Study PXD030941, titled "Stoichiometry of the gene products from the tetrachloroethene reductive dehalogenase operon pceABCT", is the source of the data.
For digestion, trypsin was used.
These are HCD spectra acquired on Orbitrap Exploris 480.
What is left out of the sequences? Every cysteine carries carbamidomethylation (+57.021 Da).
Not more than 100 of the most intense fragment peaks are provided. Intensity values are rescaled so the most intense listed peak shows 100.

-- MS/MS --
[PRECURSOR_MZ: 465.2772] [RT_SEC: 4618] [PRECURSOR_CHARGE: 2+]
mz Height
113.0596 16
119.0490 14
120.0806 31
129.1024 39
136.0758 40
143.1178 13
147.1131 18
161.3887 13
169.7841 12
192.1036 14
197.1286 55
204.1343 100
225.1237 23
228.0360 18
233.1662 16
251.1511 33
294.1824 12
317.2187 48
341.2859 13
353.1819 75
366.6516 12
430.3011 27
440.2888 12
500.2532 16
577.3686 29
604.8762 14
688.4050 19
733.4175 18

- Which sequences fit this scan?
  1. [-17.0265]-QLQFLLGK, probability 0.99

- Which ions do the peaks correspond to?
  120.0806 -> Imm-F, 129.1024 -> y1-H2O, 147.1131 -> y1, 197.1286 -> a2, 204.1343 -> y2, 225.1237 -> b2, 317.2187 -> y3, 353.1819 -> b3, 430.3011 -> y4, 500.2532 -> b4, 577.3686 -> y5, 688.4050 -> y6-NH3

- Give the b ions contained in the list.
  b2, b3 and b4.